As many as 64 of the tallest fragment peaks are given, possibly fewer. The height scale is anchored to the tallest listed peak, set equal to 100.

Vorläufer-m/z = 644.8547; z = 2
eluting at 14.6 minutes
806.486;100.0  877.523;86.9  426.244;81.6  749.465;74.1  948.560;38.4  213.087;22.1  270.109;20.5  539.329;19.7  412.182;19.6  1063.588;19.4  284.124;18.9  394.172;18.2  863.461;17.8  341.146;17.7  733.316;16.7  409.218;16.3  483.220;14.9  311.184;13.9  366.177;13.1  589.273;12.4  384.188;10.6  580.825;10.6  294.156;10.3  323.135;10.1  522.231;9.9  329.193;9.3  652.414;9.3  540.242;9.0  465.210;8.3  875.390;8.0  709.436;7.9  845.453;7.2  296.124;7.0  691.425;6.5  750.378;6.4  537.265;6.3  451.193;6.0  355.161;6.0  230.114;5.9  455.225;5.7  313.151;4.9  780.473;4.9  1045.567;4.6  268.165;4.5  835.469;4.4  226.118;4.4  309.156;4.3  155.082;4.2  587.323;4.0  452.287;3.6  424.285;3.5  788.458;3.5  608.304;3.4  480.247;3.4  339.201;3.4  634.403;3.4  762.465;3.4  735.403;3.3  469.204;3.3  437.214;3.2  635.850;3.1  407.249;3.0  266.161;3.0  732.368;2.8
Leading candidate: AGPDAAGPLLPGRP
Certainty: 0.99
Modifications: none; Formula: C57H93N17O17; Backbone bonds with an ion: 11 of 13; Source protein: Carboxypeptidase D (CPD, O75976); Position in protein: 117-130; Measured neutral mass: 1287.695 Da
Ion assignments:
ion	m/z
GP internal	155.082
PD internal	213.087
b3	226.118
GPL internal	268.165
GPD internal	270.109
PDA internal	284.124
y3-H2O	311.184
a4	313.151
b4-H2O	323.135
y3	329.193
AGPL internal	339.201
b4	341.146
PDAA internal	355.161
a5	384.188
b5-H2O	394.172
y4-NH3	409.218
b5	412.182
y4	426.244
a6	455.225
b6-H2O	465.210
b6	483.220
b7-H2O	522.231
y5	539.329
b7	540.242
y12²⁺	580.825
b13²⁺	587.323
PLLPGR internal	634.403
parent-H2O²⁺	635.850
y6	652.414
b9-H2O	732.368
y7	749.465
b9	750.378
y8	806.486
a10	835.469
b10-H2O	845.453
b10	863.461
y9	877.523
y10	948.560
y11	1063.588

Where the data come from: Sample: Homo sapiens. Sample details: run type: fraction series; strain: IHW09090; material: HLA-homozygous B lymphoblastoid cells; medium: RPMI with 15% fetal bovine serum and sodium pyruvate; extract: HLA-DQ-bound peptides (SPVL3 antibody affinity eluate); fraction: RP-HPLC fraction 20. The spectra come from peptides that were not subjected to protease digestion. Note that the instrument was TripleTOF 5600.